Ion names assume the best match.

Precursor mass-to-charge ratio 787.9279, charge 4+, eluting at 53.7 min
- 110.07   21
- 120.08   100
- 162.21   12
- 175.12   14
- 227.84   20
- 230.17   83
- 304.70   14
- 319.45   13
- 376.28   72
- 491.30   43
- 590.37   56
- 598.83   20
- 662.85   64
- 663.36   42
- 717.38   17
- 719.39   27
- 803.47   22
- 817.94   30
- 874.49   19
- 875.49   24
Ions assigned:
376.28: y1+ +K[TMT6plex]
491.30: y2+ +D
590.37: y3+ +V
803.47: y5+ +NV
304.70: b3++ +LK[TMT6plex]H
662.85: b9++
719.39: b10++ +L
817.94: b12-H2O++
110.07: H immonium
120.08: F immonium
230.17: tag ion
Putative peptide: LK[TMT6plex]HELTDEELQSLFTNFANVVDK[TMT6plex]
Certainty: fairly high, 90%
Chemical formula: C136[13C]8H228N32[15N]2O44 | Theoretical neutral mass: 3147.6858 Da | Error: -1.0 ppm | Backbone bonds with an ion: 7 of 22 | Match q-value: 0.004 | Protein match: Afamin (AFM, P43652) | Organism: Homo sapiens | Order not fixed by the main ion series: L1-H3, E4-E9, Q11-A18, N19-V20

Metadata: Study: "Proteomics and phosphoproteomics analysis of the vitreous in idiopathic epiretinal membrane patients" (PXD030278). Origin (species): Homo sapiens. The sample: material: vitreous humor. Protein cleavage by trypsin. Instrument: Orbitrap Exploris 480 (fragmentation by HCD).